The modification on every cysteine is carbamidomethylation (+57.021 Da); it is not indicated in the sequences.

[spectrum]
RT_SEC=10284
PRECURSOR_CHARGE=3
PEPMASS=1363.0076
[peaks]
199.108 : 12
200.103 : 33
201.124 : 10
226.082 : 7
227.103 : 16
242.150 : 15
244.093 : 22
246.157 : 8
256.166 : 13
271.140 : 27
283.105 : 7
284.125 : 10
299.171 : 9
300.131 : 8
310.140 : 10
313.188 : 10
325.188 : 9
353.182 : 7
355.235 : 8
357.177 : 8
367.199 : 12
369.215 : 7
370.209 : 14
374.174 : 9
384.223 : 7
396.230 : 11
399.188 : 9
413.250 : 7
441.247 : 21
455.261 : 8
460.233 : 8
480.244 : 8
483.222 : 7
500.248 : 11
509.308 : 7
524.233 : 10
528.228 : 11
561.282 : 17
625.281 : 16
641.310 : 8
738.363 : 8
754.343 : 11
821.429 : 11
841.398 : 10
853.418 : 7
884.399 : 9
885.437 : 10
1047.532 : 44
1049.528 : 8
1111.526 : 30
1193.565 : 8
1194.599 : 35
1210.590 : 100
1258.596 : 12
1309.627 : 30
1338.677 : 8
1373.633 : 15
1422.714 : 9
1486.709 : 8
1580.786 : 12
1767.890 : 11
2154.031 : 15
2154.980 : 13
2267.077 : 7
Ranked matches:
1. AVAQALPEGLTVEDILSLLGMENAANQKPPYVSSQYNR [0.90]
Chemical formula: C179H288N48O59S
Calculated monoisotopic mass: 4086.0732 Da
Backbone bonds with an ion: 9 of 37
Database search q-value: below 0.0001
From protein: Secretogranin-2 (SCG2, A0ABI7XXW6)
Position in protein: 485-522
Species: Felis catus
Annotation:
ion	m/z
y6	754.343
y7 +V	853.418
y10 +PPY	1210.590
y11 +K	1338.677
y13 +NQ	1580.786
y20	2267.077
b3 +AVA	242.150
b4 +Q	370.209
b5 +A	441.247
y10-17	1193.565
b4-17	353.182
a5	413.250
int. AQA	271.140
int. PEG	284.125
int. VAQ	299.171
int. QAL	313.188
int. AQAL	384.223
Likely also present: SLGQNPTEAELQDMINEVDADGNGTIDFPEFLTMM[+15.9949]AR [z=3] - b2 201.124, y2 246.157, b5 500.248, y4 524.233, y5 625.281, y6 738.363, y7 885.437, y9 1111.526, y10 1258.596, y11 1373.633, y12 1486.709

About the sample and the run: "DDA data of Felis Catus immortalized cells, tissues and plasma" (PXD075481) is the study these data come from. Organism: Felis catus. Tissue homogenized in 8 M urea, reduced (TCEP), alkylated (iodoacetamide), trypsin digested, C18 cleaned; nanoLC DDA on Q Exactive HF, mostly 4 h gradients, three replicate runs per tissue. Sample details: material: brain tissue; health: healthy. Protease used: trypsin. These are HCD spectra acquired on Q Exactive HF.